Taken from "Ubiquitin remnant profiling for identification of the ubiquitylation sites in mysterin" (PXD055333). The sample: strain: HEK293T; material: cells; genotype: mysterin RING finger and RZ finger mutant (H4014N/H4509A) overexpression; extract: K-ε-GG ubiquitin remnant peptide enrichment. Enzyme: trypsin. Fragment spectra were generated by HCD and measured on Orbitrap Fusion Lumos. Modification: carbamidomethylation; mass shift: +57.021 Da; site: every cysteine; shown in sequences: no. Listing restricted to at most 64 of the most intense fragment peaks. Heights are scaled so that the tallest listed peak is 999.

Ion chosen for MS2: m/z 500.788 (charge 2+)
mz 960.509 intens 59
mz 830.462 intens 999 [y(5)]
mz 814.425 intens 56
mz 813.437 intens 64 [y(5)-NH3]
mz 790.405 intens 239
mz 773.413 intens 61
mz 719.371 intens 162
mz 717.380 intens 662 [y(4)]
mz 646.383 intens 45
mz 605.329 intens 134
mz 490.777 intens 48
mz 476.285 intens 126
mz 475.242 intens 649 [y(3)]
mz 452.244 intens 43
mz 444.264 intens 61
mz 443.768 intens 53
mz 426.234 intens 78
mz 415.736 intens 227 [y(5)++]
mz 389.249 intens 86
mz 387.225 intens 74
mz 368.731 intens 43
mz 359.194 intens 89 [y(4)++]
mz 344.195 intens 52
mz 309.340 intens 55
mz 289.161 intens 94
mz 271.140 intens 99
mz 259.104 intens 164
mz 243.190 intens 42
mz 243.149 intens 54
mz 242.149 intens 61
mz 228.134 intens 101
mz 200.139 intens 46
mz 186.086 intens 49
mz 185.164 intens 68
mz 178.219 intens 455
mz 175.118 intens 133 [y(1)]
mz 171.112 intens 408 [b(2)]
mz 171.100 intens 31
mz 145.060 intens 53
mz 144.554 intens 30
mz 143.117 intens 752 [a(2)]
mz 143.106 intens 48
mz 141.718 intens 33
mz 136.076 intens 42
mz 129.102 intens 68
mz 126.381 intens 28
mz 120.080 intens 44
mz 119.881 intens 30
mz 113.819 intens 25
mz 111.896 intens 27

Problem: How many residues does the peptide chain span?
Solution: 7 amino acid residues.

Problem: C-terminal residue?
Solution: It is arginine (R).

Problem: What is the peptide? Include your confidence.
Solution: LGLK[+114.0429]NWR
Certainty: probable, 85%

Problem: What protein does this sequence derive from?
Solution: NLR family CARD domain-containing protein 4 (NLRC4, Q9NPP4), residues 912 to 918.